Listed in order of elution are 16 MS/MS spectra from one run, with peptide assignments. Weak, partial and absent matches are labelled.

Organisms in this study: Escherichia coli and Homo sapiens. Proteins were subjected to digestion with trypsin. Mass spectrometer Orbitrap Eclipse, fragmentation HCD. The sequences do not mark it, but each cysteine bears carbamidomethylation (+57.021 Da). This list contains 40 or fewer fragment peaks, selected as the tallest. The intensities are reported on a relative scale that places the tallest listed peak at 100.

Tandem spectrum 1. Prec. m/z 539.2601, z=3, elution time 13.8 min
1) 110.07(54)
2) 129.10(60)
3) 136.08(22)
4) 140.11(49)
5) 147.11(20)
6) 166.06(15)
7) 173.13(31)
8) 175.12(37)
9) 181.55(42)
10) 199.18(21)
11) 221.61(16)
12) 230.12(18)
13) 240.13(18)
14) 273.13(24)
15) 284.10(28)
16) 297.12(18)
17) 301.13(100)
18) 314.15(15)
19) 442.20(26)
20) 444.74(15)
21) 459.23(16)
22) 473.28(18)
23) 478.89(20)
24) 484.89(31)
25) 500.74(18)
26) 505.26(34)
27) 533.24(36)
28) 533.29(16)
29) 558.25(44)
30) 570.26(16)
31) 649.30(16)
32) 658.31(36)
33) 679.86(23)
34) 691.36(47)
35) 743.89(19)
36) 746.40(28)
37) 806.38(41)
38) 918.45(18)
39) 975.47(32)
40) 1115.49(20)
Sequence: QGQQQAGGDGK(prop)TEQK (confidence 0.90)
PTMs: propionylation on K11
Explained intensity: 23%
Protein's organism: Homo sapiens
Stretches of unproven order: Q1-Q3, G8-D9, G10-K11, T12-Q14
Labelled peaks:
129.10	y1-H2O
505.26	y4
975.47	y9
746.40	y6
442.20	b4
147.11	y1
918.45	y8
297.12	b3-NH3
570.26	b5
314.15	b3

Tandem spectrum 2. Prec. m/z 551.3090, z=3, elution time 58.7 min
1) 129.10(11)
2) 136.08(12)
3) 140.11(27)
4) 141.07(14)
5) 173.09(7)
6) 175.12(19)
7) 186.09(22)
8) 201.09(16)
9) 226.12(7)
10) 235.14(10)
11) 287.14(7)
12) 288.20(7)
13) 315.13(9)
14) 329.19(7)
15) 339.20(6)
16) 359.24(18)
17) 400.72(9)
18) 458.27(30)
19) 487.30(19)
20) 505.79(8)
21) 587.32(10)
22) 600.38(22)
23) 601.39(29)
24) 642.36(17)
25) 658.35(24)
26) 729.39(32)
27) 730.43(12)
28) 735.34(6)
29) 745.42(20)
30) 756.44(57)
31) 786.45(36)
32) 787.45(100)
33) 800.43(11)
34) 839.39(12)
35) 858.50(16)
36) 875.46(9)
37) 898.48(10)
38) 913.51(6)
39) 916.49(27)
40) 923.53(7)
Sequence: RVELSGPK(prop)AAEPVSR (confidence 0.90)
PTMs: propionylation on K8
Explained intensity: 22%
Protein's organism: Homo sapiens
Stretches of unproven order: R1-G6, P12-S14
Labelled peaks:
729.39	y7
458.27	y4
658.35	y6
175.12	y1
642.36	b6
587.32	y5
505.79	y9++
923.53	b8
913.51	y8
339.20	internal-GPK(prop)

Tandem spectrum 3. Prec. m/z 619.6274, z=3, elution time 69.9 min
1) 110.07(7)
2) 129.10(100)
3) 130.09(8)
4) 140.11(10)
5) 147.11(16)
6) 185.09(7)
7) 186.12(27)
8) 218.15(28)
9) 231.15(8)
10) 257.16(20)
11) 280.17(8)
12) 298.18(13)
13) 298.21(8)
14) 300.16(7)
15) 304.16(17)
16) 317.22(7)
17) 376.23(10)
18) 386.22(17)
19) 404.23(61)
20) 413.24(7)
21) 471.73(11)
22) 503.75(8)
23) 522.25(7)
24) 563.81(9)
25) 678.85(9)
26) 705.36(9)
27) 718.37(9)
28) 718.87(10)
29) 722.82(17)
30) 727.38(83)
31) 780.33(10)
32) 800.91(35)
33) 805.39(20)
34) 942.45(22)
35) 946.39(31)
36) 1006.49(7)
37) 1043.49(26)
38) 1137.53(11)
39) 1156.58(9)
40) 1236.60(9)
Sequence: IK(prop)DPDASKPEDWDER (confidence 0.40)
Labelled peaks:
946.39	y7
722.82	y12++
304.16	y2
780.33	y13++
298.21	b2
413.24	b3

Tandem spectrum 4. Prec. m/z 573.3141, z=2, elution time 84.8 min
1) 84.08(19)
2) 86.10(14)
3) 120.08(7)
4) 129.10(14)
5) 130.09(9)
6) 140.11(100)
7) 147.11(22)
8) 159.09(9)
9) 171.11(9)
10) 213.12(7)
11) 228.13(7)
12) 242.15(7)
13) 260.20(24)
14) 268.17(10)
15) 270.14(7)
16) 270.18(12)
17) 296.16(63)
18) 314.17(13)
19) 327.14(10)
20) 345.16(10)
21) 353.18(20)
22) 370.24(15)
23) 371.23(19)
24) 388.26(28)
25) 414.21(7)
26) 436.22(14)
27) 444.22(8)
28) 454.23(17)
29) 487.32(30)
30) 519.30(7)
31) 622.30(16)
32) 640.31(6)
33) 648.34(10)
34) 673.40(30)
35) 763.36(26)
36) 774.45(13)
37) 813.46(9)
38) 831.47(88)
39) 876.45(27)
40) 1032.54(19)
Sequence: IGVLDEGK(prop)MK (confidence 0.90)
PTMs: propionylation on K8
Explained intensity: 24%
Protein's organism: Homo sapiens
Stretches of unproven order: G7-M9
Labelled peaks:
876.45	y7
763.36	y6
147.11	y1
84.08	immonium K-NH3
1032.54	y9
86.10	immonium L/I
129.10	y1-H2O
270.18	b3
648.34	y5
171.11	b2
130.09	y1-NH3
519.30	y4

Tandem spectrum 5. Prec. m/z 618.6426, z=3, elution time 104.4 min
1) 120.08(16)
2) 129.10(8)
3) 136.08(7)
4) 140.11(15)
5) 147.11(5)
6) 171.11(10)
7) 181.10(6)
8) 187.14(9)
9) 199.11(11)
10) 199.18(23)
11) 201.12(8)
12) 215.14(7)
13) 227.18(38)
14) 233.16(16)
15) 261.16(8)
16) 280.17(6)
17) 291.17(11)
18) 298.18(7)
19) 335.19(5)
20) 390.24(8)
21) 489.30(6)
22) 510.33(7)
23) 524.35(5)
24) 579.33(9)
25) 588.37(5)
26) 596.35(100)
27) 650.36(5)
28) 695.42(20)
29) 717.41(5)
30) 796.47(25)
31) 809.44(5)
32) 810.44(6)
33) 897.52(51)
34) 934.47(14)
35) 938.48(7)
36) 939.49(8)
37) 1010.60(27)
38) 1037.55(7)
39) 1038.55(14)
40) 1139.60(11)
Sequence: FIMESGAK(prop)GCEVVVSGK (confidence 0.70)
Labelled peaks:
233.16	a2
120.08	immonium F
934.47	y9
291.17	y3
390.24	y4
261.16	b2
129.10	y1-H2O
489.30	y5
147.11	y1
588.37	y6
717.41	y7

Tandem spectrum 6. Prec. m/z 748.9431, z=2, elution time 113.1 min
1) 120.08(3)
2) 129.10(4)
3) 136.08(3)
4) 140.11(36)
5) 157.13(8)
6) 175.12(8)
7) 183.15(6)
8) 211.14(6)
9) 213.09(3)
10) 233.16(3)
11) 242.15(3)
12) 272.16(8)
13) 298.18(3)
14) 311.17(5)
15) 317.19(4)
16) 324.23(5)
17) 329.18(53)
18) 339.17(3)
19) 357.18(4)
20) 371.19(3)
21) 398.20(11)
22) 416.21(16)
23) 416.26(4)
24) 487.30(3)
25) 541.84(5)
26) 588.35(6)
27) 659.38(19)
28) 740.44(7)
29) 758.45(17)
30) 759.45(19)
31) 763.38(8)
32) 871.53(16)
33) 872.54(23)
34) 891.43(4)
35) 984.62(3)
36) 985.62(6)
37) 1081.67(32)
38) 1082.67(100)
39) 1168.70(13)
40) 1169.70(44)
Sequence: SGK(prop)SPILVATAVAAR (confidence 0.90)
PTMs: propionylation on K3
Explained intensity: 46%
Stretches of unproven order: S1-K3
Labelled peaks:
329.18	b3
1081.67	y11
659.38	y7
758.45	y8
416.21	b4
871.53	y9
1168.70	y12
398.20	b4-H2O
272.16	internal-K(prop)S
175.12	y1
211.14	internal-PI
183.15	internal-PI-CO
588.35	y6
311.17	b3-H2O
324.23	internal-PIL
317.19	y3
416.26	y4
487.30	y5
242.15	internal-GK(prop)
984.62	y10
298.18	internal-SPI

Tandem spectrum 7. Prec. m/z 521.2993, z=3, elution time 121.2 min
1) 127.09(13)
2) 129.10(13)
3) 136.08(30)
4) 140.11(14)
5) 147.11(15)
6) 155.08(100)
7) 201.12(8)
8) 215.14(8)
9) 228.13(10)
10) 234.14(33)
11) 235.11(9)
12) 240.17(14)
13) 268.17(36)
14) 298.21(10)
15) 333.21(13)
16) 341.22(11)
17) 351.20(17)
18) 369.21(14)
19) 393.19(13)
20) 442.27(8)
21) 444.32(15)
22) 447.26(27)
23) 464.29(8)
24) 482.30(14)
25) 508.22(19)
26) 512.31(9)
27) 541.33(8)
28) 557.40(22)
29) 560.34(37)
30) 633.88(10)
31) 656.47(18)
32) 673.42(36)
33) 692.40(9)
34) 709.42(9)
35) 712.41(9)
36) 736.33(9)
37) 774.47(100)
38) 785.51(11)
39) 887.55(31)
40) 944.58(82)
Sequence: QVVESAYEVIK(prop)LK (confidence 0.40)
Labelled peaks:
136.08	immonium Y
557.40	y4
656.47	y5
147.11	y1
444.32	y3
129.10	y1-H2O
785.51	y6
228.13	b2

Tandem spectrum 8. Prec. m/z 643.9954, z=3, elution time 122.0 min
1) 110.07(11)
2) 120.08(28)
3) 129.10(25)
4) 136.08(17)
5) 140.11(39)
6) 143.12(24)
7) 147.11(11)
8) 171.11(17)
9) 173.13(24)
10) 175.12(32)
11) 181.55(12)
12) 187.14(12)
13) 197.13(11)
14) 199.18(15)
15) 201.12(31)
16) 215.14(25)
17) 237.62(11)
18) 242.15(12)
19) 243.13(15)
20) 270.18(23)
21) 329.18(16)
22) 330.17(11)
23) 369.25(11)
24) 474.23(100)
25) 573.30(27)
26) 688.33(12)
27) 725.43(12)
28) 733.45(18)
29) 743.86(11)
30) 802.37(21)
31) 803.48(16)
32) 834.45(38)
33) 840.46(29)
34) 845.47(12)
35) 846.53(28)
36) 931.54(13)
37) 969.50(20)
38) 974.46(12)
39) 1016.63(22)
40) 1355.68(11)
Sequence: GLVIAK(prop)MDATANDVPSDR with an M+1 precursor (confidence 0.40)
Labelled peaks:
474.23	y4
175.12	y1
573.30	y5
143.12	a2
270.18	b3
802.37	y7
171.11	b2
688.33	y6
974.46	y9
369.25	internal-IAK(prop)
237.62	y4++

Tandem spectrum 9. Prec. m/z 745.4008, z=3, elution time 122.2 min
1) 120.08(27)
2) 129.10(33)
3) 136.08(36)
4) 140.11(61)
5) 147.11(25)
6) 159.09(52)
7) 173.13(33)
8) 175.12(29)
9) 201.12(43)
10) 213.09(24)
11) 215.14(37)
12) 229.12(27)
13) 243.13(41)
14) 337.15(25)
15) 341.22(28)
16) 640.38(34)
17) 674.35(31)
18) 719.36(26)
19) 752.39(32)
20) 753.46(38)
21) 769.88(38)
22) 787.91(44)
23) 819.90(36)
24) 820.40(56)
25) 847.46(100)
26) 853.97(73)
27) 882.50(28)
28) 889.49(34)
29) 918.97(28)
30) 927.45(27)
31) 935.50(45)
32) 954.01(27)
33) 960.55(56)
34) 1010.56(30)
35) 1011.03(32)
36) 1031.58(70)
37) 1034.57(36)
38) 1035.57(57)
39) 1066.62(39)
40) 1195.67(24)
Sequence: VDIEAPDVSLEGPEGK(prop)LKGPK (confidence 0.25); or VDIEAPDVSLEGPEGKLK(prop)GPK (confidence 0.10)
Labelled peaks (top candidate):
853.97	y16++
1066.62	y10
889.49	y17++
129.10	y1-H2O
1010.56	y19++
954.01	y18++
147.11	y1
1195.67	y11

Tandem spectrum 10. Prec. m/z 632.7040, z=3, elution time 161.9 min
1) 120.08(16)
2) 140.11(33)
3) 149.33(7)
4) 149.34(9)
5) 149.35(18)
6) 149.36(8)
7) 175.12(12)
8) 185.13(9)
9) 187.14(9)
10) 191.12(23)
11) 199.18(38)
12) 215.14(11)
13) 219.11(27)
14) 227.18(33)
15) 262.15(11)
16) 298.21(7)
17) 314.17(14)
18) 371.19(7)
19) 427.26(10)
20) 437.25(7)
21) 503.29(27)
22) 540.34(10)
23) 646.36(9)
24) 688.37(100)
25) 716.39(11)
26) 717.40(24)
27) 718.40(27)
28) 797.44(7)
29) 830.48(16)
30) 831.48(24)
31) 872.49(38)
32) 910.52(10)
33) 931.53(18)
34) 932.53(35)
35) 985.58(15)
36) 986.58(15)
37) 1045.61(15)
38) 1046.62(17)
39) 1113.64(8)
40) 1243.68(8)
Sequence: no peptide assigned

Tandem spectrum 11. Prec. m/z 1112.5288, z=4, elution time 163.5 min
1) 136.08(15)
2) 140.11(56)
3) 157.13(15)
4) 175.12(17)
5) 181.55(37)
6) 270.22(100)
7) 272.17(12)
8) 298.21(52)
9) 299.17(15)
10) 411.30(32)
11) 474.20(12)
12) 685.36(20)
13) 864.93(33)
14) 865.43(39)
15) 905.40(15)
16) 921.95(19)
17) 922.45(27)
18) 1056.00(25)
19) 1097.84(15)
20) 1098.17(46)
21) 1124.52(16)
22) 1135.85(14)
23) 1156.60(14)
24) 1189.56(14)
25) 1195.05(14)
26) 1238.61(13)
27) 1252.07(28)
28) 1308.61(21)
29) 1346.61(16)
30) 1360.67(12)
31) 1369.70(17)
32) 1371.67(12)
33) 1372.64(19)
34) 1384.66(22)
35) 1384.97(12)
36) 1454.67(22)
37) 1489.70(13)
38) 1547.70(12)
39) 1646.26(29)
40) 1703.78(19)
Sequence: K(prop)ILSACEK(prop)NPTDAYQLNYDMHNPFDICAASYRPIYR (confidence 0.35)
Labelled peaks:
270.22	a2
298.21	b2
1098.17	y27+++ isotope
865.43	y14++ isotope
864.93	y14++
411.30	b3
1646.26	y27++
1252.07	y20++
922.45	y15++ isotope
1056.00	y17++
1308.61	y21++
685.36	y11++
1372.64	y22++
921.95	y15++
175.12	y1
1369.70	y11
1097.84	y27+++
157.13	a1
136.08	immonium Y
299.17	internal-K(prop)N
1135.85	y28+++
1156.60	b9
1195.05	y19++
1489.70	y24++
1238.61	y10-H2O
474.20	internal-CEK(prop)

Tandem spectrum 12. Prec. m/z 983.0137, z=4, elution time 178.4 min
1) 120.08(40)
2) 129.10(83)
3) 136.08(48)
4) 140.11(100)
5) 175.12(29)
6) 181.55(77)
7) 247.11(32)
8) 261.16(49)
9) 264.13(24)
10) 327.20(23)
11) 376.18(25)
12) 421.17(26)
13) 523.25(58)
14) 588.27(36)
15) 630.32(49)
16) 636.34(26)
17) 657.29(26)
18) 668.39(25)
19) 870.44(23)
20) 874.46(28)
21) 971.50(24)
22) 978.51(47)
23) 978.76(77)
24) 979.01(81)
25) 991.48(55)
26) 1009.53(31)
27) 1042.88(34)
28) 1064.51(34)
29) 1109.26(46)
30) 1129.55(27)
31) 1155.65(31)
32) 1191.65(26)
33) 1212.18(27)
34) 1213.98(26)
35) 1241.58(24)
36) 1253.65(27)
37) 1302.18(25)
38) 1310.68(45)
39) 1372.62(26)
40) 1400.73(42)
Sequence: QYEK(prop)SIVNYKPK(prop)IDQLEGDHQLIQEALIFDNK (confidence 0.35)
Labelled peaks:
129.10	y1-H2O
979.01	prec-NH3++++ isotope
978.76	prec-NH3++++
523.25	y4
261.16	y2
136.08	immonium Y
978.51	prec-H2O++++
1310.68	y22++
120.08	immonium F
588.27	b4-NH3
1253.65	y21-NH3++
636.34	y5
421.17	b3
376.18	y3
1302.18	y22-NH3++
264.13	a2
327.20	internal-IVN

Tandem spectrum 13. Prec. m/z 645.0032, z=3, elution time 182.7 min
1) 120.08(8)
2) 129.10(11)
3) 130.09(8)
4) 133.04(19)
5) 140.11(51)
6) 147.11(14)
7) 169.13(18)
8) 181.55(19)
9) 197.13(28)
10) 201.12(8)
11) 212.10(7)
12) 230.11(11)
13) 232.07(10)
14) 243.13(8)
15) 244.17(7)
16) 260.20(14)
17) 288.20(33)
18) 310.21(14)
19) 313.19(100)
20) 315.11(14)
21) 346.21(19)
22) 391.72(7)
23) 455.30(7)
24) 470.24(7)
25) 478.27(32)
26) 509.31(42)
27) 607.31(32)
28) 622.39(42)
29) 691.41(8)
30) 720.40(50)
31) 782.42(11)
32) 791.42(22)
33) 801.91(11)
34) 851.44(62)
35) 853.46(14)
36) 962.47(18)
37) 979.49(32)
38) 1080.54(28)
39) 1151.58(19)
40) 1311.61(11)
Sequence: AGK(prop)PVICATQMLESMIK (confidence 0.80)
Labelled peaks:
313.19	b3
851.44	y7
720.40	y6
509.31	b5
622.39	b6
979.49	y8
478.27	y4
607.31	y5
197.13	internal-PV
1080.54	y9
1151.58	y10
133.04	immonium C(cam)
169.13	internal-PV-CO
962.47	y8-NH3
310.21	internal-PVI
260.20	y2
853.46	b8
147.11	y1
1311.61	y11
801.91	y14-H2O++
129.10	y1-H2O
782.42	b7
230.11	internal-TQ
232.07	internal-CA
130.09	y1-NH3
243.13	internal-LE
212.10	internal-TQ-H2O
470.24	internal-PVIC
391.72	b7++

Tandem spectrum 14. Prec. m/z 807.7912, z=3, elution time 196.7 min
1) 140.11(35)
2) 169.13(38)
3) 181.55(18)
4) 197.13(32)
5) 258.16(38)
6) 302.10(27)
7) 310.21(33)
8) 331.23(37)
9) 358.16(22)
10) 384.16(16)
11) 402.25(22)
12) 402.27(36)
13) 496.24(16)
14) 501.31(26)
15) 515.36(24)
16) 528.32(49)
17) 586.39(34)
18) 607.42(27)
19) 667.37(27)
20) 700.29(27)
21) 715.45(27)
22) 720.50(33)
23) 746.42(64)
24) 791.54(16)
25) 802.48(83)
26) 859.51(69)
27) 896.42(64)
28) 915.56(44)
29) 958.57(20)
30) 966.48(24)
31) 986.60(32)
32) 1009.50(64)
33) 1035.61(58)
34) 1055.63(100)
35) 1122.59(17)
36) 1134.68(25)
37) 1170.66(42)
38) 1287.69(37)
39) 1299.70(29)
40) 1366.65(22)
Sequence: K(prop)PLVIIAEDVDGEALSTLVLNR (confidence 0.55); or (prop)-KPLVIIAEDVDGEALSTLVLNR (confidence 0.15)
Labelled peaks (top candidate):
802.48	y7
746.42	y21+++
1035.61	b9
915.56	y8
1287.69	y12
720.50	b6
310.21	internal-PLV
986.60	y9
715.45	y6
607.42	b5
302.10	internal-DGE
501.31	y4
1134.68	b10
402.25	y3
791.54	b7

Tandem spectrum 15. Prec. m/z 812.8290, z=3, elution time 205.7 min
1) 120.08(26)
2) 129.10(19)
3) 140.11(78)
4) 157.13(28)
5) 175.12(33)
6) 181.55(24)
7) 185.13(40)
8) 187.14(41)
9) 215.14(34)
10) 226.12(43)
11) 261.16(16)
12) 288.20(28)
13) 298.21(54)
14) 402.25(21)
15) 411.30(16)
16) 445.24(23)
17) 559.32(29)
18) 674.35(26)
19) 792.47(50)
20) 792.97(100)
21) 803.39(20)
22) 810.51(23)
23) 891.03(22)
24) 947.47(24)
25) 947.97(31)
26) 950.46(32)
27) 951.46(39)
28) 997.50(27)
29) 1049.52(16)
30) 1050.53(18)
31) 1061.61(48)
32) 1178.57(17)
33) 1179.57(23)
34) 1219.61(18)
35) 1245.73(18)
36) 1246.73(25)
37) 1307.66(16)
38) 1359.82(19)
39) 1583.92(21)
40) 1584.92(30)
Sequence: AIIIFVPVPQLK(prop)SFQK(prop)IQVR (confidence 0.40)
Labelled peaks:
298.21	b3
792.47	y12++
1061.61	y8
185.13	b2
175.12	y1
1584.92	y12 isotope
157.13	a2
120.08	immonium F
1246.73	y9 isotope
1583.92	y12
402.25	y3
1245.73	y9
411.30	b4

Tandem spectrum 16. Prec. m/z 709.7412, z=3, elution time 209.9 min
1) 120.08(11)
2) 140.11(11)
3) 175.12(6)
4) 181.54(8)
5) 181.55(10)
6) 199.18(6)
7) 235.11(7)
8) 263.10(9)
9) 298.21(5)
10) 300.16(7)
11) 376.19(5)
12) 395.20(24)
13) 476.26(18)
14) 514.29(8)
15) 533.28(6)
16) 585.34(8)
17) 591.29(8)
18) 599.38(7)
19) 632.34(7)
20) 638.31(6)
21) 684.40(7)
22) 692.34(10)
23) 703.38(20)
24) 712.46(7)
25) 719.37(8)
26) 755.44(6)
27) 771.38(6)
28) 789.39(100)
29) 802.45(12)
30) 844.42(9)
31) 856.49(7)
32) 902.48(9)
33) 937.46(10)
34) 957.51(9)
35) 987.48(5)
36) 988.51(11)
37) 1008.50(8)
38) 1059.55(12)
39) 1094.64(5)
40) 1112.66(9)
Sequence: STLLK(prop)LLTGELLPTDGMIR (confidence 0.90)
PTMs: propionylation on K5
Explained intensity: 50%
Protein's organism: Homo sapiens
Stretches of unproven order: S1-K5, L7-E10, G16-I18
Labelled peaks:
789.39	y7
395.20	y7++
476.26	y4
692.34	y6
1112.66	b10
902.48	y8
591.29	y5
712.46	b6
599.38	b5
300.16	internal-GEL
175.12	y1
771.38	y7-H2O
1094.64	b10-H2O
298.21	internal-LK(prop)